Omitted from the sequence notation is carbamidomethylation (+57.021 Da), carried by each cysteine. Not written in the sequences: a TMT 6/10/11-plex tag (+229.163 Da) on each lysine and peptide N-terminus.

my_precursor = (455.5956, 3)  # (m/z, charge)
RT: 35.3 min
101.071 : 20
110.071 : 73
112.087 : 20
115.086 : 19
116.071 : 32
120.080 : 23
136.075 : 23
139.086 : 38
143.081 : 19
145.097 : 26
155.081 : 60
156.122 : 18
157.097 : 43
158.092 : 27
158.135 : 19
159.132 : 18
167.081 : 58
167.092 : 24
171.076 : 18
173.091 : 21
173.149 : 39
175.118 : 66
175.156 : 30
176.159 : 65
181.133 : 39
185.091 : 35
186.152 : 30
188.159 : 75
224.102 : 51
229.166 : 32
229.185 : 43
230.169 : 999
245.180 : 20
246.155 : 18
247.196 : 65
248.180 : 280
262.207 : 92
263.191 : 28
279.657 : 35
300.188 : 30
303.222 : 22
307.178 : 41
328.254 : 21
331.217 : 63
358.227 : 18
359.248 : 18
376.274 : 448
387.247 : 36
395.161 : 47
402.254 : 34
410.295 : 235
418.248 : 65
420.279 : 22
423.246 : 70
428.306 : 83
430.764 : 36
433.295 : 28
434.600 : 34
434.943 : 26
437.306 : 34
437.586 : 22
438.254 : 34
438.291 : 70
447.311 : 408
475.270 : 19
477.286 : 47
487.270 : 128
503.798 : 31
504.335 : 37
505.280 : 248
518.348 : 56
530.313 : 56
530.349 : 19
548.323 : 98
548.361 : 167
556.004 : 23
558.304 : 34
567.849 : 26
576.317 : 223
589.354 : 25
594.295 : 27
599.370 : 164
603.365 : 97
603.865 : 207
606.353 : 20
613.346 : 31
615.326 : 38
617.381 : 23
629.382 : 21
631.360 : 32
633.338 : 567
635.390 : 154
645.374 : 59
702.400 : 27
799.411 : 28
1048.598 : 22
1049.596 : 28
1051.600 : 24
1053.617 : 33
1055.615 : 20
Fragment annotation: 376.27 is y1, 447.31 is y2, 548.36 is y3, 635.39 is y4, 331.22 is b1, 418.25 is b2, 505.28 is b3, 576.32 is b4, 633.34 is b5, 359.25 is y1-NH3, 530.35 is y3-H2O, 617.38 is y4-H2O, 487.27 is b3-H2O, 558.30 is b4-H2O, 615.33 is b5-H2O, 799.41 is b7-H2O, 303.22 is a1, 477.29 is a3, 548.32 is a4, 230.17 is intact tag
ID: TSSAGPSTAK
How sure: 0.99
Modifications: only the fixed ones
Calculated monoisotopic mass: 1363.7713 Da
Backbone bonds with an ion: 9 of 9
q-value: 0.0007
Protein's organism: Mus musculus
Order not fixed by the main ion series: none

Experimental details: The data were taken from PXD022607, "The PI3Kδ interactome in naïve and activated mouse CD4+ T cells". The sample originates from Mus musculus. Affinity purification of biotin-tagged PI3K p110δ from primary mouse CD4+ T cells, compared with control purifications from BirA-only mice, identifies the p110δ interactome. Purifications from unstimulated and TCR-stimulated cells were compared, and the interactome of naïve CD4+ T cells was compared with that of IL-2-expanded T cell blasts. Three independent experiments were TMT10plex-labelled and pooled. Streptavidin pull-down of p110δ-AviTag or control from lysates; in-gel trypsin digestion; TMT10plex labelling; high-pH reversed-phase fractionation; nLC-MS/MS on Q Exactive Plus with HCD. The sample: material: CD4+ T cell blasts; extract: streptavidin affinity purification; mixed: p110δ-AviTag vs control pull-down, unstimulated vs TCR-stimulated. The protease used was trypsin. Instrument used: Q Exactive Plus. Fragmentation used: HCD.